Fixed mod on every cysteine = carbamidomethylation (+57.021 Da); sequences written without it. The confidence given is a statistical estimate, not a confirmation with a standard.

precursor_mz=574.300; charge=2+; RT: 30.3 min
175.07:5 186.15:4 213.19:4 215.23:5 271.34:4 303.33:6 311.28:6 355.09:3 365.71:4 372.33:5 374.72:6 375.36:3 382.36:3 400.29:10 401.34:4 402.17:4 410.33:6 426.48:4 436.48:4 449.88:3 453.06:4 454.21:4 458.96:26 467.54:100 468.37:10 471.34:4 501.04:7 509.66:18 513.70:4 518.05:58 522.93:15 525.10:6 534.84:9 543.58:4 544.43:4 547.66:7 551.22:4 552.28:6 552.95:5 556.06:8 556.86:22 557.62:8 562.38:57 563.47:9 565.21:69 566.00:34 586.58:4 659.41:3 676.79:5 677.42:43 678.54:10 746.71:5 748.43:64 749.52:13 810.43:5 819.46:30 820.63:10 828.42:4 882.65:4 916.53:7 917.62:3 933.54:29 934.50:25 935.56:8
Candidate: LTNAADCVKR, probability 99%
PTMs: only the fixed ones
Molecular formula: C46H82N16O16S
Monoisotopic mass: 1146.5815 Da
Intensity explained: 65%
Backbone bonds with an ion: 8 of 9
Protein's organism: Rhizobium leguminosarum
Observed mass: 1146.585 Da
Peak labels:
ion	m/z
y8(2+)	467.54
p-H2O(2+)	565.21
y6	748.43
y9(2+)	518.05
y4	562.38
y5	677.42
y7	819.46
y8	933.54
y6+i	749.52
y5+i	678.54
y7+i	820.63
b4	400.29
y4+i	563.47
y8-NH3	916.53
y7(2+)	410.33
b3-H2O	311.28
y6(2+)	374.72
y2	303.33
a4	372.33
y1	175.07
b2	215.23
b5	471.34
b8-NH3	828.42
b4-H2O	382.36
y8-NH3+i	917.62
y5-H2O	659.41

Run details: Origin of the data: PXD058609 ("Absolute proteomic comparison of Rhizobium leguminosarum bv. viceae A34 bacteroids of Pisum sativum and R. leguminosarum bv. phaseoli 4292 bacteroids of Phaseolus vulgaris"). Sample conditions: material: root nodule bacteroids. Digestion: trypsin. Instrument: LTQ Orbitrap; fragmentation: CID. Expect fragment mass errors of up to 0.5 m/z.